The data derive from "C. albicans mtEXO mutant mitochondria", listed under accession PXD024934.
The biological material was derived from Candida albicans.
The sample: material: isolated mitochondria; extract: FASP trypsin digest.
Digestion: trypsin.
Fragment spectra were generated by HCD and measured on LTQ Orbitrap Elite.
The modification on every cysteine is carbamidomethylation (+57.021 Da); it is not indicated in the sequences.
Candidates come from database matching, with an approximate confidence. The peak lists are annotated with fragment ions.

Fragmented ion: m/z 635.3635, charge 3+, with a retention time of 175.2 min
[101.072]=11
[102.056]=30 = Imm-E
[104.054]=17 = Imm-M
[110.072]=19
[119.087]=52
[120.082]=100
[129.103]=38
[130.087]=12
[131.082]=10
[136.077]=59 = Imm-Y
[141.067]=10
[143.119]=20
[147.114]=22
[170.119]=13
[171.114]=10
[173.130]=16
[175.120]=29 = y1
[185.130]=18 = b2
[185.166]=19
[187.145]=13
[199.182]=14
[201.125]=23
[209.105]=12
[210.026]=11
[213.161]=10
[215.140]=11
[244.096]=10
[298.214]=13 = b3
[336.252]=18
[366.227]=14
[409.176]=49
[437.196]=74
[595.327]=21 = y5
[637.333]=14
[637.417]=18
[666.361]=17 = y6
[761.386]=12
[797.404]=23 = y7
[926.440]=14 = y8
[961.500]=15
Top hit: LAIIGGGIIGLEMASVYAR
Confidence in the match: 90%
Precursor mass error: +4.5 ppm | Bond coverage: 7 of 18 | Species: Candida albicans | Measured neutral mass: 1903.069 Da | Order not shown by the fragments: L1-A2, I4-L11, S15-A18